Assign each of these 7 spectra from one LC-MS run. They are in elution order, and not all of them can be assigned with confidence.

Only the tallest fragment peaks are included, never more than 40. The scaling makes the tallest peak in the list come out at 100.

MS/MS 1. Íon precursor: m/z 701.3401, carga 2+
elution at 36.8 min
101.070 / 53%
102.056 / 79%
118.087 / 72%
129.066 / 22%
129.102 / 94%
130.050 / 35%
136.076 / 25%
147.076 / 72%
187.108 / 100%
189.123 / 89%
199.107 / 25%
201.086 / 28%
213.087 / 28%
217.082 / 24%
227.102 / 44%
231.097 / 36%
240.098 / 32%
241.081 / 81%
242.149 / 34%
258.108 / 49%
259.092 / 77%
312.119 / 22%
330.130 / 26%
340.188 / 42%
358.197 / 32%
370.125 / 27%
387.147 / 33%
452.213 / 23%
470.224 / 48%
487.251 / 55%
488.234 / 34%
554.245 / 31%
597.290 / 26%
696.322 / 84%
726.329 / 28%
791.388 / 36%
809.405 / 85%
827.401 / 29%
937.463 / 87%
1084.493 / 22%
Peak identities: {"y1": 118.087, "y2": 189.123, "b2": 259.092, "b4": 488.234, "b2-H2O": 241.081, "b4-H2O": 470.224, "b6-H2O": 696.322, "b7-H2O": 809.405, "b8-H2O": 937.463, "a1": 102.056, "a2": 231.097, "internal TP": 199.107, "internal EA": 201.086, "internal PE": 227.102, "internal QE-H2O": 240.098, "internal IQ": 242.149, "internal QE": 258.108, "internal EEA-H2O": 312.119, "internal EEA": 330.130, "internal PEI": 340.188, "internal PEIQE": 597.290, "internal PEIQEE": 726.329, "imm(Q)": 101.070}
Peptide call: EEKTPEIQEEAV
Confidence: strong

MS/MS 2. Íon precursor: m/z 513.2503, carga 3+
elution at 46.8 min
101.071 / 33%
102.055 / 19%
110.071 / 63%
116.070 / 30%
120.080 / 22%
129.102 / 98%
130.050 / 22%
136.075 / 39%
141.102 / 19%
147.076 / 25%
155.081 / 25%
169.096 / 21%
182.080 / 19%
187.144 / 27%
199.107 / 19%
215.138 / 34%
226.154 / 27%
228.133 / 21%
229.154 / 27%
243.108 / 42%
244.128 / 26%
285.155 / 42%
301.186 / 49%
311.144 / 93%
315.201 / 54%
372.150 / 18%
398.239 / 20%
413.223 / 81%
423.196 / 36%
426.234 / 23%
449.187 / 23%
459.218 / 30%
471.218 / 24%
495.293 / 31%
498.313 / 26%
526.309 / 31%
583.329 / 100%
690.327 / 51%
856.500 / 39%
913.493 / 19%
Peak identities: {"y2": 243.108, "y3": 372.150, "y4": 471.218, "b3": 413.223, "b4": 526.309, "b5": 583.329, "a4": 498.313, "imm(Q)": 101.071, "imm(E)": 102.055, "imm(H)": 110.071}
Peptide call: RQQLGPNSGEVESH
Confidence: strong

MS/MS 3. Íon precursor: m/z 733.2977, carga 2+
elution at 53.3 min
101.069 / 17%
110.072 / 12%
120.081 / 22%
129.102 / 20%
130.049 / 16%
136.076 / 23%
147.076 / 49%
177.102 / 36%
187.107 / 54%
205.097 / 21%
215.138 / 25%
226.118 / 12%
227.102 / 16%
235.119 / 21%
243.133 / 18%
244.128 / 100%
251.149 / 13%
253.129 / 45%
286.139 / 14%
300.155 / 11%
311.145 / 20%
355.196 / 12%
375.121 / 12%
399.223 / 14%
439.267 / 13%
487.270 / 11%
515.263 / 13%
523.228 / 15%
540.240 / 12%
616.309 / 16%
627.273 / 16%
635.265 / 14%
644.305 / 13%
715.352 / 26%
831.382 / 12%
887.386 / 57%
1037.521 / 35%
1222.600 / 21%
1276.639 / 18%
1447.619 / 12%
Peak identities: {"y2": 253.129, "y5": 540.240, "y6": 627.273, "y8": 887.386, "b2": 205.097, "y2-H2O": 235.119, "a2": 177.102, "internal PYSSAE": 635.265, "imm(H)": 110.072, "imm(F)": 120.081, "imm(Y)": 136.076}
Peptide call: GFGSDDPYSSAEPH
Confidence: strong

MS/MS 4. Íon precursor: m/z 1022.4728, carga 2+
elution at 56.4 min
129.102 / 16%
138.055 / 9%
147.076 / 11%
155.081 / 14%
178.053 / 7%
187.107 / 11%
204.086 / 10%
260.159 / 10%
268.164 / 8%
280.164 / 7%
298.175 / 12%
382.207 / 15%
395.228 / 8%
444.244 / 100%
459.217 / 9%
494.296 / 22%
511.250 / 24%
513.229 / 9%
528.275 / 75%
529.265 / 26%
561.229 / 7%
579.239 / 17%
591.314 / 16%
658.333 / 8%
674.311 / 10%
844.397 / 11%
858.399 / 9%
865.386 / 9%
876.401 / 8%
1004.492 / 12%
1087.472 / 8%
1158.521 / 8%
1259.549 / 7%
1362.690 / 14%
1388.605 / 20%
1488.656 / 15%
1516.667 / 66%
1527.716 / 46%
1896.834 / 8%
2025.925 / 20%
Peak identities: {"y2": 147.076, "y6": 528.275, "b5": 658.333, "b7": 844.397, "b10": 1087.472, "b11": 1158.521, "b12": 1259.549, "b13": 1388.605, "b14": 1516.667, "y6-NH3": 511.250, "internal PGL": 268.164, "internal PGLN": 382.207}
Peptide call: RLQMEGEGGEATEQPGLNGA
Confidence: strong

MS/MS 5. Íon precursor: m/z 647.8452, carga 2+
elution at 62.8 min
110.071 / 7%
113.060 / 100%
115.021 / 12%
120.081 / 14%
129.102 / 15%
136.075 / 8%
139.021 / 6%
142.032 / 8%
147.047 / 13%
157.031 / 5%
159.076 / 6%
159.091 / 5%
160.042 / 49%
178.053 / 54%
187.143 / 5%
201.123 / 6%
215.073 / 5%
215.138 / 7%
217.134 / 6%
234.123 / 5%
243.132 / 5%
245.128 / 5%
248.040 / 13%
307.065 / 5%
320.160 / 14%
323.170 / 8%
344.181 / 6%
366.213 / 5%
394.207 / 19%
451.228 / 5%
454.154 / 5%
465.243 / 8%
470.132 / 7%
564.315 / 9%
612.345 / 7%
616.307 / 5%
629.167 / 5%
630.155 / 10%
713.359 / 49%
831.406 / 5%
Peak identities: {"y3": 320.160, "y6": 616.307, "y7": 713.359, "b5-H2O": 394.207, "b6-H2O": 465.243, "b7-H2O": 564.315, "internal PPQ": 323.170, "imm(F)": 120.081}
Peptide call: AGPSVAVPPQAPFG
Confidence: weak

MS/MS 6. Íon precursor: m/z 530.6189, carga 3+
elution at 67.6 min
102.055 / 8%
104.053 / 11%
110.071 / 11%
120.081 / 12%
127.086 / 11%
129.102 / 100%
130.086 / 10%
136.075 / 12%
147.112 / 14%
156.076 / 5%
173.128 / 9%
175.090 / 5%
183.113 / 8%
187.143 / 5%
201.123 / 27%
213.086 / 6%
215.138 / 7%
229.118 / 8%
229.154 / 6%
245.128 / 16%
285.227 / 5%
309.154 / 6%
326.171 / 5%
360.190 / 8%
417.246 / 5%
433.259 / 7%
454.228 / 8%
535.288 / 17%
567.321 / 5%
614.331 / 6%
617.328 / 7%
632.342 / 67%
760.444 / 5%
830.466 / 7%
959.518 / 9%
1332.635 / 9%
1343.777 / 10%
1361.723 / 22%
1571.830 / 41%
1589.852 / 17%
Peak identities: {"y1": 147.112, "y5": 535.288, "y6": 632.342, "y7": 760.444, "y12": 1361.723, "b2": 229.118, "y1-H2O": 129.102, "y1-NH3": 130.086, "y6-H2O": 614.331, "b4-H2O": 454.228, "a1": 102.055, "a2": 201.123, "imm(M)": 104.053}
Peptide call: EVKDLNMKPGMSLK
Confidence: strong

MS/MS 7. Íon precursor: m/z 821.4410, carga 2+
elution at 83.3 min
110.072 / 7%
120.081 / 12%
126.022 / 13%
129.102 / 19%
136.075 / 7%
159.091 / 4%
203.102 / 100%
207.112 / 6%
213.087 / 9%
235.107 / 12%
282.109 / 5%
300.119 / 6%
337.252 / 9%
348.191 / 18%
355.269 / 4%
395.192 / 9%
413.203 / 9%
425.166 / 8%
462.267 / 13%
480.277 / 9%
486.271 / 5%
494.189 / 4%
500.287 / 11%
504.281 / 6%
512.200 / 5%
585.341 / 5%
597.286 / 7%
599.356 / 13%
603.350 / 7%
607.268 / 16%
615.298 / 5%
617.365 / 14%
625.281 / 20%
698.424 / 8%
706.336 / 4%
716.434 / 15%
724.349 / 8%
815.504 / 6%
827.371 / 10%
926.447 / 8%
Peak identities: {"y2": 203.102, "y6": 615.298, "y8": 827.371, "y9": 926.447, "b2": 235.107, "b3": 348.191, "b6": 617.365, "b7": 716.434, "b8": 815.504, "y6-H2O": 597.286, "b5-H2O": 500.287, "b6-H2O": 599.356, "b7-H2O": 698.424, "a2": 207.112, "internal PD": 213.087, "internal PDS-H2O": 282.109, "internal PDS": 300.119, "internal PDSL": 413.203, "internal PDPD": 425.166, "internal PDPDS": 512.200, "internal PDPDSL": 625.281, "imm(F)": 120.081}
Peptide call: SFLIGVVVPDPDSLPS
Confidence: strong

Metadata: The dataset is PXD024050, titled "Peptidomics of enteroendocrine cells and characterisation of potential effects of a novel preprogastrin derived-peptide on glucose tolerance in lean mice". Material from Mus musculus was analysed. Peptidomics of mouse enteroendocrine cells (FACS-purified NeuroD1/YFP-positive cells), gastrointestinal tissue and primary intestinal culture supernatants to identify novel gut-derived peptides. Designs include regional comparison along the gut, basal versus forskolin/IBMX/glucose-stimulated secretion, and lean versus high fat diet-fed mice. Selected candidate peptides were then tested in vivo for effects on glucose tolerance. The samples were not digested with a protease. Mass spectrometer: Q Exactive.